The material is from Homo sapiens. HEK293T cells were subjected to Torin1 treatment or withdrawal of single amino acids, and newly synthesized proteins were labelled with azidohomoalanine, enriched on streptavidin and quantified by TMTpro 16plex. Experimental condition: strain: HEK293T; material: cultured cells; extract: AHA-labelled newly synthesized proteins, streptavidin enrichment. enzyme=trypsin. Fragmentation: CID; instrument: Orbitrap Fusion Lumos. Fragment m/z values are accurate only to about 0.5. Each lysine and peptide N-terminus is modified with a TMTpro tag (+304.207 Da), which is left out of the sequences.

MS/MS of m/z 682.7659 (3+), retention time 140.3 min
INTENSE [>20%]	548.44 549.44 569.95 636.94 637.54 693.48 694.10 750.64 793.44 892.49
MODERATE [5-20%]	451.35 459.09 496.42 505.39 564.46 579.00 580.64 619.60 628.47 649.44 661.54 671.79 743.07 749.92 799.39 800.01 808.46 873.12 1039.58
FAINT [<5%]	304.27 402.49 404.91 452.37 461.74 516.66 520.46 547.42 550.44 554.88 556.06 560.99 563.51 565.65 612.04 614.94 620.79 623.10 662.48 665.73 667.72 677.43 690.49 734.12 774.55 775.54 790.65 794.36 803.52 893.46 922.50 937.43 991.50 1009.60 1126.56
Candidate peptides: {"GSLQILDQLLLPK": "99%"}
Formula: C82[13C]14H166N18[15N]4O25; Precursor mass error: +0.6 ppm; Intensity explained: 33%; Backbone bonds with an ion: 9 of 12; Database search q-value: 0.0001; Protein match: Methylthioribose-1-phosphate isomerase (MRI1, Q9BV20); Protein positions: 11-23; Organism: Homo sapiens
Peak annotations: y1 451.35, y2 548.44, y3 661.54, y4 774.55, y10++ 743.07, y11++ 799.39, b4 690.49, b5 803.52, b6++ 459.09, b9++ 636.94, b10++ 693.48, b11++ 749.92, y1 isotope 452.37, y2 isotope 549.44, y3 isotope 662.48